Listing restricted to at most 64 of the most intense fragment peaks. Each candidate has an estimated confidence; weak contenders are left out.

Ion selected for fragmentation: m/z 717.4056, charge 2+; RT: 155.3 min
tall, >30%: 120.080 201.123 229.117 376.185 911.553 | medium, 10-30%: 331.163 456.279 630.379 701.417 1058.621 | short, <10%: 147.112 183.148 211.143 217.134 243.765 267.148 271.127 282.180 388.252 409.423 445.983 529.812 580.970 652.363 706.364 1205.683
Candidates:
1. DIFFPLALEGALK (secure)
Modifications: none; Chemical formula: C70H108N14O18; Calculated monoisotopic mass: 1432.7966 Da; Bonds covered: 7 of 12; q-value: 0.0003; Protein match: Glutamine--fructose-6-phosphate aminotransferase [isomerizing] (glmS, B9L6I4); Residues whose order the peaks leave open: D1-I2, P5-L6, L8-E9, G10-L12
Ion assignments: y9 = 911.55, a2 = 201.12, b2 = 229.12, Imm-F = 120.08, b3 = 376.19, y7 = 701.42, y9(2+) = 456.28, y10 = 1058.62, y6 = 630.38, y4 = 388.25, int. PL = 211.14, int. PLA = 282.18, int. PL-28 = 183.15, y11 = 1205.68, y10(2+) = 529.81, y1 = 147.11

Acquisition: Material from Nautilia sp. PV-1 was analysed. Recorded for this sample: strain: PV-1; material: cells; genome: NZ_CP026530. The proteins underwent trypsin digestion. Instrument of acquisition: Q Exactive HF.